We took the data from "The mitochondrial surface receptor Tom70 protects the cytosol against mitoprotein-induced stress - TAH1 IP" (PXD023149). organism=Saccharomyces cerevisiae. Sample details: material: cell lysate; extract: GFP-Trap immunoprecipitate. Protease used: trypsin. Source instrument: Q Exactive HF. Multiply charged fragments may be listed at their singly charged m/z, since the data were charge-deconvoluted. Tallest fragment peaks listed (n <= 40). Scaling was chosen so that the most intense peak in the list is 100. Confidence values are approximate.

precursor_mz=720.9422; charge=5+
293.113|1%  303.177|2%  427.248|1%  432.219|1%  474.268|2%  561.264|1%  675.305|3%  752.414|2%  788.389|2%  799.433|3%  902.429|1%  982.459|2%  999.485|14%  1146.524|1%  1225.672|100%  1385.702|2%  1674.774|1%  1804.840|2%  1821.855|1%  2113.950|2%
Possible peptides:
1. ADAQQNKFNKDQQSAFYEILNM(+15.99)PNLNEEQR at M+1 (0.85)
Chemical formula: C153H235N45O54S; Calculated monoisotopic mass: 3598.6747 Da; Share of listed intensity explained: 24%; Cleavages seen: 11 of 29; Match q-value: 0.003; Organism: Staphylococcus aureus; Neutral mass: 3599.675 Da (M+1 peak)
Marked peaks: 303.177 = y2, 432.219 = y3, 561.264 = y4, 675.305 = y5, 788.389 = y6, 902.429 = y7, 982.459 = y8-NH3, 999.485 = y8, 1146.524 = y9, 1674.774 = b15, 1804.840 = b16-NH3, 1821.855 = b16, 2113.950 = b18